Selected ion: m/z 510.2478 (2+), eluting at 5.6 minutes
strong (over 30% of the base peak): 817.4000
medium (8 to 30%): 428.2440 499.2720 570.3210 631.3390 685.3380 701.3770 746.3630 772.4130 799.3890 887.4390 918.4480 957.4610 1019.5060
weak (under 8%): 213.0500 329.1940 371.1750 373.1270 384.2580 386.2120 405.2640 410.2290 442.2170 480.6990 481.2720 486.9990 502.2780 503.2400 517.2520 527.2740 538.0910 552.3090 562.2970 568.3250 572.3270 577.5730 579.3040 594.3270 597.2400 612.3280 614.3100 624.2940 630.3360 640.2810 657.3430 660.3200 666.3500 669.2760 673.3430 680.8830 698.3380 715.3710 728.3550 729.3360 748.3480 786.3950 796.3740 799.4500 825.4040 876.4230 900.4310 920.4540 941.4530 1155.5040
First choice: TTADKIAADN [0.99]
Modified residues: none; Chemical formula: C41H70N12O18; Calculated mass: 1018.4931 Da; Share of listed intensity explained: 60%; Protein: Immunoglobulin G-binding protein A (spa, P38507); Order taken from the database: none
Marked peaks:
503.2400 → y5
631.3390 → y6
746.3630 → y7
817.4000 → y8
918.4480 → y9
517.2520 → b5
630.3360 → b6
701.3770 → b7
772.4130 → b8
887.4390 → b9
373.1270 → y4-NH3
614.3100 → y6-NH3
728.3550 → y7-H2O
729.3360 → y7-NH3
799.3890 → y8-H2O
900.4310 → y9-H2O
612.3280 → b6-H2O
384.2580 → internal-KIAA
428.2440 → internal-ADKI

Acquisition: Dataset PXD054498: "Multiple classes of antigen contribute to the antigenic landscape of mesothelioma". The sample is from Homo sapiens. Recorded for this sample: material: pleural effusion cells; clinical group: epithelioid malignant pleural mesothelioma; extract: HLA class I peptides (W6/32 immunoprecipitation). The spectra come from peptides that were not subjected to protease digestion. MS/MS acquired on Bruker Daltonics timsTOF series.